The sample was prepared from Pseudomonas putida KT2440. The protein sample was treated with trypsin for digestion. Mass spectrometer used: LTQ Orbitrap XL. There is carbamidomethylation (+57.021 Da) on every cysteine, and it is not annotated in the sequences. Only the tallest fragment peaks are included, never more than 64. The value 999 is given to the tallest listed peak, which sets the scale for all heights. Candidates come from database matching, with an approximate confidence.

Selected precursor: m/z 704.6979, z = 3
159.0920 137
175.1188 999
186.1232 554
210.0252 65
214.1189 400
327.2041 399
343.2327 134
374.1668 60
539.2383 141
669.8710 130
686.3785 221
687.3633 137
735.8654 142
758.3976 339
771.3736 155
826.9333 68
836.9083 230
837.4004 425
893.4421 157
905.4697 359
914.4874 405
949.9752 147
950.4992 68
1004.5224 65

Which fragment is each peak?
175.12 = y1, 758.40 = y7, 905.47 = y8, 1004.52 = y9, 735.87 = y15++, 771.37 = y16++, 836.91 = y17++, 893.44 = y18++, 949.98 = y19++, 214.12 = b2, 327.20 = b3, 914.49 = b10, 186.12 = a2

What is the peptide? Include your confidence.
1. NVLIMAGGTGGHVFPALACAR 98%